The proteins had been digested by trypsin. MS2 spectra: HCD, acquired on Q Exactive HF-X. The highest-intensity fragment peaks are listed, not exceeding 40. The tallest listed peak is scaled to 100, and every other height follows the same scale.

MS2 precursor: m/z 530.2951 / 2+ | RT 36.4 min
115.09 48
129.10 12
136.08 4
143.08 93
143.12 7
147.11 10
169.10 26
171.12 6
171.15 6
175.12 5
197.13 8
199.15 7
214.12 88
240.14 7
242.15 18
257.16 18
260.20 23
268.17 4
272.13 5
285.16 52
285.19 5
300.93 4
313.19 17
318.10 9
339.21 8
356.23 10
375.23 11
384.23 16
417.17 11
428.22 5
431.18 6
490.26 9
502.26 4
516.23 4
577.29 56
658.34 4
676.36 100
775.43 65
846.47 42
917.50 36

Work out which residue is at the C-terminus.
Lysine (K)

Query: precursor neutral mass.
By the relation M = (m/z − 1.00728) × 2, M is 1058.576 Da.

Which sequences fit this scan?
{"AAAAVVSDDLK": "high, 99%"}

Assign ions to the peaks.
115.09 -> a2, 129.10 -> y1-H2O, 143.08 -> b2, 143.12 -> internal AV-CO, 147.11 -> y1, 171.12 -> internal AV, 171.15 -> internal VV-CO, 199.15 -> internal VV, 214.12 -> b3, 242.15 -> internal AAV, 257.16 -> a4, 260.20 -> y2, 285.16 -> b4, 313.19 -> internal AAAV, 318.10 -> internal SDD, 356.23 -> a5, 375.23 -> y3, 384.23 -> b5, 417.17 -> internal VSDD, 431.18 -> internal SDDL, 490.26 -> y4, 577.29 -> y5, 676.36 -> y6, 775.43 -> y7, 846.47 -> y8, 917.50 -> y9